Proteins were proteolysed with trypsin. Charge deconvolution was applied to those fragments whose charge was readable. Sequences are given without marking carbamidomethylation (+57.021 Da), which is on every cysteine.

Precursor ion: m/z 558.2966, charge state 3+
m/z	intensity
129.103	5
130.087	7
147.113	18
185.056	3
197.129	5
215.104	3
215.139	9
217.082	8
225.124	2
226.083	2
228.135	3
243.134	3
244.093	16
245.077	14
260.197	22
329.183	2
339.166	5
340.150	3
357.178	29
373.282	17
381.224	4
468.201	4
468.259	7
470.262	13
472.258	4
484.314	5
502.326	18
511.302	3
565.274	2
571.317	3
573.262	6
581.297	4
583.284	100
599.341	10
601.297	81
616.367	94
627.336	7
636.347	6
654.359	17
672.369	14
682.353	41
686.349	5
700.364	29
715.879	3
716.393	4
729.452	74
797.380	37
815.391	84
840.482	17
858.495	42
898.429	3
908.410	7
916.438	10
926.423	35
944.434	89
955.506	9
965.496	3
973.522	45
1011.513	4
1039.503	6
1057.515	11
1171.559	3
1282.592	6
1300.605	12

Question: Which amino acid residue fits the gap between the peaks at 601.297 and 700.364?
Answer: The two peaks differ by 99.067; this matches valine (V), residue mass 99.068.

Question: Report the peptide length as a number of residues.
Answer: The peptide is 14 residues long.

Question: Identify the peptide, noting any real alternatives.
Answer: ELRSDVDELNELLK
How sure: 99%
Alternatives: none

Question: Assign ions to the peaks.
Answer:
147.113,y1
260.197,y2
373.282,y3
502.326,y4
616.367,y5
729.452,y6
858.495,y7
973.522,y8
715.879,y12++
243.134,b2
601.297,b5
700.364,b6
815.391,b7
944.434,b8
1057.515,b9
1171.559,b10
1300.605,b11
129.103,y1-H2O
130.087,y1-NH3
484.314,y4-H2O
599.341,y5-NH3
840.482,y7-H2O
955.506,y8-H2O
225.124,b2-H2O
381.224,b3-H2O
468.259,b4-H2O
583.284,b5-H2O
682.353,b6-H2O
797.380,b7-H2O
926.423,b8-H2O
1039.503,b9-H2O
1282.592,b11-H2O
215.139,a2
672.369,a6
916.438,a8
215.104,int DV
217.082,int DE-CO
226.083,int NE-H2O
228.135,int LN
244.093,int NE
245.077,int DE
339.166,int ELN-H2O
357.178,int ELN
470.262,int LNEL

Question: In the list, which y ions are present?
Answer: y1, y2, y3, y4, y5, y6, y7, y8 and y12.